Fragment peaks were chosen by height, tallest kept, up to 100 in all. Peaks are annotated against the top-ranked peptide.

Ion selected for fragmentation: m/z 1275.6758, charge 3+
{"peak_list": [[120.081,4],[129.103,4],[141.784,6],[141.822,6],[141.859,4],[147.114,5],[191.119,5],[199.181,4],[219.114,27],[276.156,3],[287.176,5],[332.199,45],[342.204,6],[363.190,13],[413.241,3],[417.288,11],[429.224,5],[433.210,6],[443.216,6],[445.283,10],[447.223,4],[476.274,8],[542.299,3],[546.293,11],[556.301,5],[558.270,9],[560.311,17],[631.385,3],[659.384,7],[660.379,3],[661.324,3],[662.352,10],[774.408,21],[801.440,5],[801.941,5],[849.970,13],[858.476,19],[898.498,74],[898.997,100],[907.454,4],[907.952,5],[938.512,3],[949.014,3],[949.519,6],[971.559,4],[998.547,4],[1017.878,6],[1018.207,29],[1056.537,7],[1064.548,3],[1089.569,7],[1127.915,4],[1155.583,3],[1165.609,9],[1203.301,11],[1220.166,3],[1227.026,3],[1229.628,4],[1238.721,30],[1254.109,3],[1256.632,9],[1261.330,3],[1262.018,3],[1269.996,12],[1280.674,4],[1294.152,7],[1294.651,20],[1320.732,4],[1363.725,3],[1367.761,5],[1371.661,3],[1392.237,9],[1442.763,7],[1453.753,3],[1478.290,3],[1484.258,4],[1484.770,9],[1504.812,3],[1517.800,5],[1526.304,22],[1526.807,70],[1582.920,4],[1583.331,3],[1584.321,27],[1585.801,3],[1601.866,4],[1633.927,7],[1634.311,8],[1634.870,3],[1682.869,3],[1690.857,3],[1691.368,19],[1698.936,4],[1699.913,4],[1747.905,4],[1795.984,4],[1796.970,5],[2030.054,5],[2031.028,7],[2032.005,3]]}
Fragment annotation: 147.114 is y1 | 276.156 is y2 | 363.190 is y3 | 476.274 is y4 | 662.352 is y5 | 858.476 is y7 | 971.559 is y8 | 1238.721 is y11 | 1367.761 is y12 | 1504.812 is y13 | 1601.866 is y14 | 801.440 is y14++ | 1698.936 is y15 | 849.970 is y15++ | 1795.984 is y16 | 898.498 is y16++ | 949.014 is y17++ | 998.547 is y18++ | 1526.304 is y29++ | 1690.857 is y32++ | 219.114 is b2 | 332.199 is b3 | 445.283 is b4 | 560.311 is b5 | 659.384 is b6 | 774.408 is b7 | 2030.054 is b20 | 1229.628 is b24++ | 1294.152 is b25++ | 1484.258 is b29++ | 129.103 is y1-H2O | 1517.800 is y29-NH3++ | 542.299 is b5-H2O | 191.119 is a2 | 417.288 is a4 | 631.385 is a6 | 1269.996 is precursor-NH3+++ | 342.204 is LID internal | 413.241 is ALID internal | 429.224 is TGRN internal | 443.216 is IDVD internal | 558.270 is PPPHE internal | 120.081 is imm. F | 801.941 is y14++ isotope | 898.997 is y16++ isotope | 949.519 is y17++ isotope | 1294.651 is b25++ isotope | 1484.770 is b29++ isotope | 1526.807 is y29++ isotope
Proposed peptides: {"FALIDVDPATGSVTGRNDVTPPPHEPGLLPVWLSEK": "secure"}
Formula: C174H270N44O53
Calculated mass: 3823.9785 Da
Explained intensity: 69%
Protein match: Iron-sulfur cluster carrier protein (DVU_2109, Q72A88)
Measured neutral mass: 3824.006 Da
Residues the ladder does not order: F1-A2, P8-D18, P26-L28, P30-V31

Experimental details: Species listed for the study: Nitratidesulfovibrio vulgaris str. Hildenborough and Methanococcus maripaludis S2. The sample: material: whole cells; medium: CCMA medium, anaerobic, 37 °C; time: stationary phase. Enzyme used for proteolysis: trypsin. Instrument and fragmentation method: Orbitrap Exploris 480, HCD.